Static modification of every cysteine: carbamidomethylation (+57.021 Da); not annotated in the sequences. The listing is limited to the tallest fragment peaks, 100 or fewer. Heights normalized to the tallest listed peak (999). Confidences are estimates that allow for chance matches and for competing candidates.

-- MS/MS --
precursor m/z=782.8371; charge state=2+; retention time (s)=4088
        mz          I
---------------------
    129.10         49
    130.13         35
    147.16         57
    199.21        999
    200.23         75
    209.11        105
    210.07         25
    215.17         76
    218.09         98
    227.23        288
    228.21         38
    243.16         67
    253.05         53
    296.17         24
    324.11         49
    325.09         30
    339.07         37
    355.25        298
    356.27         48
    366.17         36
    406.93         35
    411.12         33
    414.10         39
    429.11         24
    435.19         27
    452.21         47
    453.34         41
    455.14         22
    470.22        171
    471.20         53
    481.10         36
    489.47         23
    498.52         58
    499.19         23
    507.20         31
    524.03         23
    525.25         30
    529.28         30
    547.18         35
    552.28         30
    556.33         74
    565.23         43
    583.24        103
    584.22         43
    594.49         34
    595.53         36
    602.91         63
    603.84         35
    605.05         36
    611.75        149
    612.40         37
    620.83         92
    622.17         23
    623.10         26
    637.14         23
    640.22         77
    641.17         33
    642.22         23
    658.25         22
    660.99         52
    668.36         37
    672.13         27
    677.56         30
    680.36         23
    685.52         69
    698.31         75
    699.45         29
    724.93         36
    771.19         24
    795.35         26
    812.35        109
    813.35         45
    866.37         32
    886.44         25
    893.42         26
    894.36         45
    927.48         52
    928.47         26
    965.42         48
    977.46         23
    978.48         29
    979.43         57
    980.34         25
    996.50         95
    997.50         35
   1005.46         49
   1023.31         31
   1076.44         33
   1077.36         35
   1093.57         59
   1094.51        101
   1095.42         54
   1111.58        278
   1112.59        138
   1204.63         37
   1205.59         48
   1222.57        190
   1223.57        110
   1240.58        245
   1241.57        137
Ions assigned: 147.16 (y1), 218.09 (y2), 355.25 (y3), 470.22 (y4), 583.24 (y5), 698.31 (y6), 812.35 (y7), 927.48 (y8), 1094.51 (y9), 227.23 (b2), 1095.42 (b9), 129.10 (y1-H2O), 452.21 (y4-H2O), 680.36 (y6-H2O), 795.35 (y7-NH3), 996.50 (y9-H3PO4), 1076.44 (y9-H2O), 1111.58 (y10-H3PO4), 1240.58 (y11-H3PO4), 620.83 (y11-H3PO4++), 209.11 (b2-H2O), 199.21 (a2), 584.22 (y5 isotope), 699.45 (y6 isotope), 813.35 (y7 isotope), 928.47 (y8 isotope), 1112.59 (y10-H3PO4 isotope), 1241.57 (y11-H3PO4 isotope)
ID: LIEDS(ph)DNDIDHAK
ID confidence: almost certain, 99%
Modified residues: phosphorylation on S5
Elemental formula: C61H98N17O29P
Matched intensity: 55%
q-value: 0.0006
Protein's organism: Saccharomyces cerevisiae

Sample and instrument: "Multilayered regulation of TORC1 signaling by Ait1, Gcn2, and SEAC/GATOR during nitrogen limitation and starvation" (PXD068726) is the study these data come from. Taxon: Saccharomyces cerevisiae. Proteins reduced/alkylated (TCEP, iodoacetamide), digested with LysC then trypsin, C18 desalted, phosphopeptides enriched with Ti(IV)-IMAC (flow-through kept for total protein); label-free LC-MS/MS on Orbitrap Fusion Lumos. Proteins were subjected to digestion with trypsin. Analysis was carried out on Orbitrap Fusion Lumos. Fragments were measured at unit resolution, so match them within 0.5 m/z.